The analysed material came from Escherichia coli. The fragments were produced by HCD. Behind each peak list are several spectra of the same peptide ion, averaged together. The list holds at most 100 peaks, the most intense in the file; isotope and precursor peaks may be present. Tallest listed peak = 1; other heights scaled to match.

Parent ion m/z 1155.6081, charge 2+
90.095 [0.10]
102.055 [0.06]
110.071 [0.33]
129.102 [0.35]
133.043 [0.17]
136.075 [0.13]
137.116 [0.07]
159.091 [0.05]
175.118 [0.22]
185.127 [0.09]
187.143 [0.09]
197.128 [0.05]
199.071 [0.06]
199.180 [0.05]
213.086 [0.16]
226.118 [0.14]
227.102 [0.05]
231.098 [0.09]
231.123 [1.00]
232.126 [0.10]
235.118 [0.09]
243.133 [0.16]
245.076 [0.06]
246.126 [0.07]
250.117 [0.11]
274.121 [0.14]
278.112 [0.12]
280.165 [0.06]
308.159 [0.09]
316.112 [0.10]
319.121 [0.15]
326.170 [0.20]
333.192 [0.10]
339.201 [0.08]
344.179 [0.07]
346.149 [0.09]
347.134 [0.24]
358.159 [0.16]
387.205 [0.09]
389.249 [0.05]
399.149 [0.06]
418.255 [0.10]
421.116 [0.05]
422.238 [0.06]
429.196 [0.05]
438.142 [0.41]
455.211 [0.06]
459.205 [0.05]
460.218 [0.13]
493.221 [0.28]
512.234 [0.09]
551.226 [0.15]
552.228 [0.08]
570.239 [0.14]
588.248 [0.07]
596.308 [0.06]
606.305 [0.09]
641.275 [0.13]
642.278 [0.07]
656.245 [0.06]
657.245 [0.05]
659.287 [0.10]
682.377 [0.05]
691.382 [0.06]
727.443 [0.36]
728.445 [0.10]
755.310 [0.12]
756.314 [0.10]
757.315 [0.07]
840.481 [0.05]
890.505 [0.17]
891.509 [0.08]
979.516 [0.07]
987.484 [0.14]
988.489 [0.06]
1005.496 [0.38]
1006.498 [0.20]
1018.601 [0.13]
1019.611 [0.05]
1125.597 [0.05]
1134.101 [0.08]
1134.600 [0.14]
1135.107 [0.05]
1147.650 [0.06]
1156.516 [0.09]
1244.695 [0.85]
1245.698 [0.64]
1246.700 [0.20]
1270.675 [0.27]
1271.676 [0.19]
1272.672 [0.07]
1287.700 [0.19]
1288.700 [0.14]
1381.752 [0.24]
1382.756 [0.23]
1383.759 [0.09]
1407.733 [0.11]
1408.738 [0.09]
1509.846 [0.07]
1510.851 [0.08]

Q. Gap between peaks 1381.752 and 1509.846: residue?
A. Here the gap is 128.094, a match for lysine (K) with its residue mass of 128.095.

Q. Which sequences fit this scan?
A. ET[+43.0058]LEDAVKHPEKYPQLTIR (very strong)

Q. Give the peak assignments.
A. 175.118 y1, 389.249 y3, 727.443 y6, 890.505 y7, 1018.601 y8, 1147.650 y9, 1244.695 y10, 1381.752 y11, 691.382 y11++, 1509.846 y12, 840.481 y14++, 682.377 y11-H2O++, 102.055 a1, 316.112 int. EDA, 339.201 int. PQL, 358.159 int. LED, 429.196 int. LEDA, 110.071 immonium H, 136.075 immonium Y, 728.445 y6 isotope, 891.509 y7 isotope, 1019.611 y8 isotope, 1245.698 y10 isotope, 1246.700 y10 2nd isotope, 1382.756 y11 isotope, 1383.759 y11 2nd isotope, 1510.851 y12 isotope

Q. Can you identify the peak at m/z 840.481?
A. The peak at m/z 840.481 is assigned to y14++, which represents the last 14 residues (AVKHPEKYPQLTIR), charge 2+.